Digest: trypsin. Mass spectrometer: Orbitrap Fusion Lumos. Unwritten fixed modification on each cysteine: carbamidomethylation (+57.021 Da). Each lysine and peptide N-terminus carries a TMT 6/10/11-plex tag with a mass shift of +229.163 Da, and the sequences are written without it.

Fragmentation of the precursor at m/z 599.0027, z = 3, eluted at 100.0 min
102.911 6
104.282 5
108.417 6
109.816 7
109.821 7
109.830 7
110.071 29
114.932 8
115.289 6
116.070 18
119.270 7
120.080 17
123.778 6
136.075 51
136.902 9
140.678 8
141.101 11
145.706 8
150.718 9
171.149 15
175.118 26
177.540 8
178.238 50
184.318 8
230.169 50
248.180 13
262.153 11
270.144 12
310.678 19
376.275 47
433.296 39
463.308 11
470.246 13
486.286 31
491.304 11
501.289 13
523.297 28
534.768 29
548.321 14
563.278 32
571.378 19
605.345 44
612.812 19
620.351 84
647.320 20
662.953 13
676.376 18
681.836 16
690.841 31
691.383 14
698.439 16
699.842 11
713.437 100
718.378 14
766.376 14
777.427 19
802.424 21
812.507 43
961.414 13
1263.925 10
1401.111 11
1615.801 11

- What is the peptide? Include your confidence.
  AAEVLVYEAPPPPGR
Confidence in the match: high, 99%

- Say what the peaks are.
  b5 = 713.44; y6 = 620.35; Y immonium = 136.08; cleaved tag = 230.17; b6 = 812.51; y5 = 523.30; y1 = 175.12; y8-H2O = 802.42; y6++ = 310.68; y7 = 691.38; b3 = 501.29; y5++ = 262.15